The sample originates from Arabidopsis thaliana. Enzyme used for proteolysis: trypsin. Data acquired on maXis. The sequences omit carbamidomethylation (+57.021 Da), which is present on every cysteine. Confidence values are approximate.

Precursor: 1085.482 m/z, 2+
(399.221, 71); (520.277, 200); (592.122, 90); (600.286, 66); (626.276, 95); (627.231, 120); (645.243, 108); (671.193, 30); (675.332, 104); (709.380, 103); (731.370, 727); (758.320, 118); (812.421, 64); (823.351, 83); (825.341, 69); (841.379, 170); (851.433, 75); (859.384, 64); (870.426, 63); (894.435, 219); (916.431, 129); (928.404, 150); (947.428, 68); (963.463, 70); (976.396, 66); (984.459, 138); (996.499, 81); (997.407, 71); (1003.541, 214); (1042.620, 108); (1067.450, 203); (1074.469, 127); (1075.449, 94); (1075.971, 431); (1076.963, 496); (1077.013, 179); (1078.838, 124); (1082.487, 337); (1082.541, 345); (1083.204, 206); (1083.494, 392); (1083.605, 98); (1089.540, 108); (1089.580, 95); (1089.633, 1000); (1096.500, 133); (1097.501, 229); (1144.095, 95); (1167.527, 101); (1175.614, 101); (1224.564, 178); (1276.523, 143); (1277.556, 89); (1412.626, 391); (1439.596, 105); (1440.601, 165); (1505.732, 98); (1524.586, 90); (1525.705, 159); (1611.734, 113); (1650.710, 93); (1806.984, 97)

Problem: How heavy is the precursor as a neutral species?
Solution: The m/z less the proton mass (1.00728), all multiplied by 2, is 2168.949 Da.

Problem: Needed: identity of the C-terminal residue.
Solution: K = lysine.

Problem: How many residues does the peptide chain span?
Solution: 21 amino acid residues.

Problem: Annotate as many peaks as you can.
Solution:
y4	520.277
y6	731.370
y7	894.435
y9	1096.500
y10	1167.527
y11	1224.564
y13	1412.626
y14	1525.705
y19^2	984.459
b7	645.243
b8	758.320
b9	859.384
b12	1074.469
b14	1276.523
b15	1439.596
b17	1650.710
b7-H2O	627.231
b9-H2O	841.379
b10-H2O	928.404
precursor-NH3^2	1076.963
b15 M+1	1440.601

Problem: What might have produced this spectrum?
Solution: DSNGPSSLTSGASDYPNPFEK
Confidence: 99%

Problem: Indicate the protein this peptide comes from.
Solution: Protein BLISTER (BLI, Q9LIQ9), residues 311 to 331; the same sequence is also encoded elsewhere (other genes: 2).

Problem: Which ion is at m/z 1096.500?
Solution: You are looking at y9 at m/z 1096.500, which corresponds to the last 9 residues (SDYPNPFEK), charge 1+.